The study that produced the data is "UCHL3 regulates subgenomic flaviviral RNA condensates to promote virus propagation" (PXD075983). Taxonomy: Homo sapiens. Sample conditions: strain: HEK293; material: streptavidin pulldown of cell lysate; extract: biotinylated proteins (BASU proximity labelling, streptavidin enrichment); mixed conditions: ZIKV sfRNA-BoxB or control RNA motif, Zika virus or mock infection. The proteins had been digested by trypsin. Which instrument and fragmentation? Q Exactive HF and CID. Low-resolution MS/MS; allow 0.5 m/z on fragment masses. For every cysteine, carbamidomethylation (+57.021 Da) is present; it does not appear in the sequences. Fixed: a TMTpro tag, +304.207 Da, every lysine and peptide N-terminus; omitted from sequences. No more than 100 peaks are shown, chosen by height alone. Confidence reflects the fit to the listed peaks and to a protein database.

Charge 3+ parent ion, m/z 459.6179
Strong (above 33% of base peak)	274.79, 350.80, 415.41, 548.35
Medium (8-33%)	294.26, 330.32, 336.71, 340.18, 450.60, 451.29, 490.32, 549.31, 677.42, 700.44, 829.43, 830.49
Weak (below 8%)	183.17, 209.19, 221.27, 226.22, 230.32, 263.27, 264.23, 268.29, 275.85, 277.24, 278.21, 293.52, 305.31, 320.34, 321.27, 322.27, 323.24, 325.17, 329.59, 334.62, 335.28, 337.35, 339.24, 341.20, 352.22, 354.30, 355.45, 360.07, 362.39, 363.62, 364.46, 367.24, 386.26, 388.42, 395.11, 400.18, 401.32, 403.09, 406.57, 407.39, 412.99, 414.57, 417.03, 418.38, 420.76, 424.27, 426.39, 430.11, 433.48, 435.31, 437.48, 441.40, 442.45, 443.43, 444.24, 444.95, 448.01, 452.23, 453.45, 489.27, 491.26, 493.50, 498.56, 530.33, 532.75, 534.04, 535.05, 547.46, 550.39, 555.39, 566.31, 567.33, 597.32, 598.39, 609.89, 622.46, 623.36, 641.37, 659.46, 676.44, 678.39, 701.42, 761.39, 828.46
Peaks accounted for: y1 +K (451.29), y2 +P (548.35), y2^2+ (274.79), y3 +E (677.42), y3^2+ (339.24), y5^2+ +PL (444.24), b2 +GQ (490.32), b3^2+ +P (294.26), b4 +L (700.44), b4^2+ (350.80), b5 +E (829.43), b5^2+ (415.41), y3-18 (659.46), y1 M+1 (452.23), b2 M+1 (491.26), y2 M+1 (549.31), y3 M+1 (678.39), b4 M+1 (701.42), b5 M+1 (830.49)
Peptide call: GQPLEPK
Posterior probability: 0.98
Modified residues: only the fixed ones | Formula: C50[13C]14H107N11[15N]4O17 | Error: -0.1 ppm | Share of listed intensity explained: 74% | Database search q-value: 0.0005 | Neutral mass: 1375.832 Da | Order not shown by the fragments: G1-Q2